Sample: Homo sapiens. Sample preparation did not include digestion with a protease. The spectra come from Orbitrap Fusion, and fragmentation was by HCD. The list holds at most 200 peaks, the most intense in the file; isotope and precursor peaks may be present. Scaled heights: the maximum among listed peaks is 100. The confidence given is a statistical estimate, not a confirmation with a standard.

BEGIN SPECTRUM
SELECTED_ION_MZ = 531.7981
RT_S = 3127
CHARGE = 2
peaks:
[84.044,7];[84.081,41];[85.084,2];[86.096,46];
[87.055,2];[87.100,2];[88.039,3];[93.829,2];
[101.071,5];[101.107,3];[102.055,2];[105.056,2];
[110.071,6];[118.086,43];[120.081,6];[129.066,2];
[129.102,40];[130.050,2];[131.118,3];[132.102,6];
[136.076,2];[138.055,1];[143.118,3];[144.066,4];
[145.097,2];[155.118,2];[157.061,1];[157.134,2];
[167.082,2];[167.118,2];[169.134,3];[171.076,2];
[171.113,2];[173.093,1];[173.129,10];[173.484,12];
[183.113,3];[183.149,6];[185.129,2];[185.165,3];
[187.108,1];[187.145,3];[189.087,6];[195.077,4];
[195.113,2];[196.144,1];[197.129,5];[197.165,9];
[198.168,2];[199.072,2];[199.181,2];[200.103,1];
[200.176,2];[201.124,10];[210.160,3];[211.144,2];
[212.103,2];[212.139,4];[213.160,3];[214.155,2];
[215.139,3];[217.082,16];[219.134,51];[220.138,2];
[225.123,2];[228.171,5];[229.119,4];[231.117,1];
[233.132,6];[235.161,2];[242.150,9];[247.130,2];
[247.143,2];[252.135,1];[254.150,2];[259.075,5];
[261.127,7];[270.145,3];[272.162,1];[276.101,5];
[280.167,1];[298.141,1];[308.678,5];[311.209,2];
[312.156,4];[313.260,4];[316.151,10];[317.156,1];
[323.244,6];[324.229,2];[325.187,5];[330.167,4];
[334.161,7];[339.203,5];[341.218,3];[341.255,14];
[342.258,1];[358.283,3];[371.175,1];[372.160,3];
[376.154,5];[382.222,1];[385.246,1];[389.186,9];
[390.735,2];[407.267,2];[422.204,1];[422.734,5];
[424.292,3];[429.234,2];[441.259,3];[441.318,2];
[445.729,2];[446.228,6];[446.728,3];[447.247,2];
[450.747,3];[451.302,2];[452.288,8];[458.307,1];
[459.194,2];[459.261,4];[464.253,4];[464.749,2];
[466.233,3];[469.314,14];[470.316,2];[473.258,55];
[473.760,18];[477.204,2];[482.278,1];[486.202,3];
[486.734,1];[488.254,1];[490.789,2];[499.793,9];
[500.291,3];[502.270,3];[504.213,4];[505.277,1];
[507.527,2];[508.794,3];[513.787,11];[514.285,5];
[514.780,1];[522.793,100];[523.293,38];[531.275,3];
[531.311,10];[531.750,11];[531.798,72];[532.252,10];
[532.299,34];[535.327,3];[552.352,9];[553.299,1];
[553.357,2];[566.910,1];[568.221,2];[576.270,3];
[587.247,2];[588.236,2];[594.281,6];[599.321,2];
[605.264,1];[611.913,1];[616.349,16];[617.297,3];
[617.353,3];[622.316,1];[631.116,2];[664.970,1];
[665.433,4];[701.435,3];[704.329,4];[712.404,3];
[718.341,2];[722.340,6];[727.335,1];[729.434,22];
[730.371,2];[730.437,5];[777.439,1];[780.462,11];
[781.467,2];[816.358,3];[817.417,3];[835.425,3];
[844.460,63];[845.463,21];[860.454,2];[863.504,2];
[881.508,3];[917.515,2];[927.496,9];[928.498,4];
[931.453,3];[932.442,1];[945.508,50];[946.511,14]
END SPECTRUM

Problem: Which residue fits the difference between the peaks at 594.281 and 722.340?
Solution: They sit 128.059 apart, and that matches glutamine (Q) (residue mass 128.059).

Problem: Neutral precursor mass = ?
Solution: Computed: 1061.582 Da. Method: (m/z − 1.00728) × 2.

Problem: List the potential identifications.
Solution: KVLQM(+15.99)LDTV (99%)

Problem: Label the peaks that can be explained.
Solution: [(84.044, "immonium Q-NH3"), (84.081, "immonium K-NH3"), (85.084, "immonium K-NH3 iso1"), (86.096, "immonium L/I"), (87.100, "immonium L/I iso1"), (88.039, "immonium D"), (101.071, "immonium Q"), (101.107, "a1"), (118.086, "y1"), (185.165, "internal VL-CO"), (189.087, "internal DT-CO"), (199.072, "internal DT-H2O"), (200.176, "a2"), (201.124, "y2-H2O"), (210.160, "b2-H2O"), (211.144, "b2-NH3"), (213.160, "internal VL"), (214.155, "internal LQ-CO"), (217.082, "internal DT"), (219.134, "y2"), (220.138, "y2 iso1"), (228.171, "b2"), (229.119, "internal LD"), (233.132, "internal M(+15.99)L-CO"), (235.161, "b4^2"), (242.150, "internal LQ"), (261.127, "internal M(+15.99)L"), (276.101, "internal QM(+15.99)"), (308.678, "b5^2"), (312.156, "internal LDT-H2O"), (313.260, "a3"), (316.151, "y3-H2O"), (317.156, "y3-H2O iso1"), (323.244, "b3-H2O"), (324.229, "b3-NH3"), (330.167, "internal LDT"), (334.161, "y3"), (341.218, "internal VLQ"), (341.255, "b3"), (342.258, "b3 iso1"), (376.154, "internal M(+15.99)LD"), (389.186, "internal LQM(+15.99)"), (422.734, "b7^2"), (429.234, "y4-H2O"), (441.318, "a4"), (447.247, "y4"), (451.302, "b4-H2O"), (452.288, "b4-NH3"), (464.253, "b8-H2O^2"), (464.749, "b8-NH3^2"), (469.314, "b4"), (470.316, "b4 iso1"), (473.258, "b8^2"), (473.760, "b8^2 iso1"), (477.204, "internal M(+15.99)LDT"), (488.254, "internal VLQM(+15.99)"), (502.270, "internal LQM(+15.99)L"), (504.213, "internal QM(+15.99)LD"), (522.793, "precursor-H2O^2"), (523.293, "precursor-H2O^2 iso1"), (531.798, "precursor^2"), (532.299, "precursor^2 iso1"), (552.352, "b5-CH4SO"), (553.357, "b5-CH4SO iso1"), (576.270, "y5-H2O"), (594.281, "y5"), (599.321, "b5-NH3"), (616.349, "b5"), (617.353, "b5 iso1"), (665.433, "b6-CH4SO"), (701.435, "a6"), (704.329, "y6-H2O"), (712.404, "b6-NH3"), (722.340, "y6"), (729.434, "b6"), (730.437, "b6 iso1"), (780.462, "b7-CH4SO"), (781.467, "b7-CH4SO iso1"), (817.417, "y7-H2O"), (835.425, "y7"), (844.460, "b7"), (845.463, "b7 iso1"), (881.508, "b8-CH4SO"), (917.515, "a8"), (927.496, "b8-H2O"), (928.498, "b8-H2O iso1"), (945.508, "b8"), (946.511, "b8 iso1")]

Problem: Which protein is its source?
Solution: Kinase D-interacting substrate of 220 kDa (KIDINS220, Q9ULH0), residues 783 to 791.

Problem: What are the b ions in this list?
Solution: b2, b3, b4, b5, b6, b7 and b8.